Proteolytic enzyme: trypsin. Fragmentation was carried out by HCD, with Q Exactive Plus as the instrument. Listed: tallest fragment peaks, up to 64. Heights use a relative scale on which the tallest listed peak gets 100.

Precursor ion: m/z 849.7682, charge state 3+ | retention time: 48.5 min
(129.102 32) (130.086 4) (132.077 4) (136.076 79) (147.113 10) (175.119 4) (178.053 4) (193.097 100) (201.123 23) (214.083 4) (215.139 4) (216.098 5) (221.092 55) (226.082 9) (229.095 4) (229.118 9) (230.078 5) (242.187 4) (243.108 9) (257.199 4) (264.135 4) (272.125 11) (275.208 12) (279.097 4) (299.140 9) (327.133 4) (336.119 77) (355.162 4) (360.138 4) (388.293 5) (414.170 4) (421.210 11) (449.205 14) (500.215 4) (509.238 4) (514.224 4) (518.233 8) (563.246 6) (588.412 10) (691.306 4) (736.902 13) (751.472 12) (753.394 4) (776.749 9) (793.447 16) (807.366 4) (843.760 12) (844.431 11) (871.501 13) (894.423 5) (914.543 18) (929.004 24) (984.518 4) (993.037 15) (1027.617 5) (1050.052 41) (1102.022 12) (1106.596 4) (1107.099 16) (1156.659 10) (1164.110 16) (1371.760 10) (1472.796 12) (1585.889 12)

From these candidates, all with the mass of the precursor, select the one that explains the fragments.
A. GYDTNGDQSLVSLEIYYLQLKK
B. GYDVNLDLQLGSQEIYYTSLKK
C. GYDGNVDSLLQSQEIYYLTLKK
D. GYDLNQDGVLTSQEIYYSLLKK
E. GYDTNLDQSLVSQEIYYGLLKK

D, that is, GYDLNQDGVLTSQEIYYSLLKK. Totals of matched b and y ions: 7 for A, 7 for B, 7 for C, 24 for D and 7 for E.

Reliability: 99%
Identified fragments:
129.102,y1-H2O
130.086,y1-NH3
136.076,imm(Y)
147.113,y1
193.097,a2
201.123,internal-SL
215.139,internal-LT
216.098,internal-SQ
221.092,b2
229.118,internal-DL
242.187,internal-LK
243.108,internal-NQ
257.199,y2-H2O
272.125,internal-DGV
275.208,y2
279.097,internal-YD
299.140,internal-YY-CO
327.133,internal-YY
336.119,b3
388.293,y3
414.170,internal-YYS
421.210,a4
449.205,b4
563.246,b5
588.412,y5
691.306,b6
736.902,y12^2
751.472,y6
793.447,y13^2
843.760,precursor-H2O^3
871.501,y15^2
914.543,y7
929.004,y16^2
984.518,y17-NH3^2
993.037,y17^2
1027.617,y8
1050.052,y18^2
1106.596,y19^2
1156.659,y9
1164.110,y20^2
1371.760,y11
1472.796,y12
1585.889,y13